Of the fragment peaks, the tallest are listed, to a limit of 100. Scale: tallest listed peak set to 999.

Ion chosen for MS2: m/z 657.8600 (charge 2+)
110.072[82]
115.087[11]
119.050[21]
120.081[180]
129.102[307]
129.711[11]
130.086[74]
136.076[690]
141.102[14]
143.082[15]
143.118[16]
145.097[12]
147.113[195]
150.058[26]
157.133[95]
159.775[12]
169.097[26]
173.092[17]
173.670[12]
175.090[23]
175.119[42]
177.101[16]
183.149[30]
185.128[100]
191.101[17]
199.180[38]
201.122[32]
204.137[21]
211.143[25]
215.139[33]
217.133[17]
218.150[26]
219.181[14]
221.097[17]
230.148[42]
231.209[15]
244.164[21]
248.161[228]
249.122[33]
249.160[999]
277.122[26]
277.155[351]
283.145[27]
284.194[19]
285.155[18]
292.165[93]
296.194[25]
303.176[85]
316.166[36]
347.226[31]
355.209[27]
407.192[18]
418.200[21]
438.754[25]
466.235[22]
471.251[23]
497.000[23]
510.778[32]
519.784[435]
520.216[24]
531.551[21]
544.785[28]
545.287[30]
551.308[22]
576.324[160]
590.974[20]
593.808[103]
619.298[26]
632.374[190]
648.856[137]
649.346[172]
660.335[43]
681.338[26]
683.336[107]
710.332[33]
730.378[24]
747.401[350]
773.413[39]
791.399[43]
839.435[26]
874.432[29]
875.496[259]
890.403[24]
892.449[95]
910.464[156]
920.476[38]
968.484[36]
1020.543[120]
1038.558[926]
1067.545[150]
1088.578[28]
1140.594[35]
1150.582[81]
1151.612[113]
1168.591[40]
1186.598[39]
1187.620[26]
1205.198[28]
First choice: YIYKDREVTK, 0.99
Precursor error: +5.7 ppm | Matched intensity: 72% | Cleavages seen: 9 of 9 | Source protein: 2-Hydroxyacid oxidase 1 (HAO1, Q9UJM8) | Organism: Homo sapiens
Peak labels: 129.102 -> y1-18 | 130.086 -> y1-17 | 136.076 -> imm. Y | 147.113 -> y1 | 201.122 -> int. VT | 230.148 -> y2-18 | 248.161 -> y2 | 249.160 -> a2 | 277.155 -> b2 | 292.165 -> int. YK | 347.226 -> y3 | 407.192 -> int. YKD | 510.778 -> y8-18^2 | 519.784 -> y8^2 | 576.324 -> y9^2 | 632.374 -> y5 | 648.856 -> prec-18^2 | 649.346 -> prec-17^2 | 683.336 -> b5 | 730.378 -> y6-17 | 747.401 -> y6 | 839.435 -> b6 | 875.496 -> y7 | 968.484 -> b7 | 1020.543 -> y8-18 | 1038.558 -> y8 | 1067.545 -> b8 | 1150.582 -> b9-18 | 1168.591 -> b9

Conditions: The material is from Homo sapiens. Ions fragmented via HCD.